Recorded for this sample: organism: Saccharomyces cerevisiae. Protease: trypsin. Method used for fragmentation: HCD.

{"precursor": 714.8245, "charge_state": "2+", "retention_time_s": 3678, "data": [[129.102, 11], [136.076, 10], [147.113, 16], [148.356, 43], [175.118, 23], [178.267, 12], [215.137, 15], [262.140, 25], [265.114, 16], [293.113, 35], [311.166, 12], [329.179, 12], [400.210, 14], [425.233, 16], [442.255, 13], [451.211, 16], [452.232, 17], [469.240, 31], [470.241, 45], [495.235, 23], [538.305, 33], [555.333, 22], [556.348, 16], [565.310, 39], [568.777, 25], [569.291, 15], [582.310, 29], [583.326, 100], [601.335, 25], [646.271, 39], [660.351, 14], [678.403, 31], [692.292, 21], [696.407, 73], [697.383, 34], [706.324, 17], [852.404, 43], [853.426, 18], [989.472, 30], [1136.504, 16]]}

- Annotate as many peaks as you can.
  {"y1 +K": 147.113, "y2 +D": 262.140, "y7": 852.404, "y8 +H": 989.472, "y8++": 495.235, "y9++ +F": 568.777, "b2 +YE": 293.113, "y1-H2O": 129.102, "a2": 265.114, "precursor-NH3++": 706.324, "immonium Y": 136.076}

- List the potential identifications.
  1) YEFHGEEFKDK	99%

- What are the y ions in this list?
  y1, y2, y7, y8 and y9.